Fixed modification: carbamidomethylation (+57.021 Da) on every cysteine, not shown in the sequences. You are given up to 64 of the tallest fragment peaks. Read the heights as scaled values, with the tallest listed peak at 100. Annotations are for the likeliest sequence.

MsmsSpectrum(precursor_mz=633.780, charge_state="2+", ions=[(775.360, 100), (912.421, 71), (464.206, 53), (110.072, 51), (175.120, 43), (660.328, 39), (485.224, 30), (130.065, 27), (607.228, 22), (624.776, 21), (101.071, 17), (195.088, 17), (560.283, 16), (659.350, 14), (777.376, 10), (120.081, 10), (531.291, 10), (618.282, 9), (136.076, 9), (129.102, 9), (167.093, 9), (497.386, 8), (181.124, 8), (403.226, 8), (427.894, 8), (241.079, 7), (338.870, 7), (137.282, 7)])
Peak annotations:
ion	m/z
y1	175.120
y4	531.291
y5	660.328
y6	775.360
y7	912.421
y8^2	485.224
b5	607.228
prec-18^2	624.776
internal GH-28	167.093
internal GH	195.088
imm Q	101.071
imm H	110.072
Top candidate: (-17.03)-QWGHDEEQVR
P(correct): 0.99
Next best: none found
Monoisotopic mass: 1265.5425 Da; Backbone bonds with an ion: 6 of 9; Protein's organism: Pseudomonas aeruginosa; Precursor neutral mass: 1265.545 Da

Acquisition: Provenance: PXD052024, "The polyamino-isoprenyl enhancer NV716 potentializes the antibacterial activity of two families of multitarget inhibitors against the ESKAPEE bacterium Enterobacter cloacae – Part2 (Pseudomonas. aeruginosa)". Derived from Pseudomonas aeruginosa BWHPSA046. The sample: strain: PAO1; material: total cell lysate; extract: streptavidin enrichment of desthiobiotin-clicked proteins. Proteolysis: trypsin. Run on Q Exactive Plus. Fragment m/z values are singly charged equivalents where a charge could be assigned, and as recorded otherwise.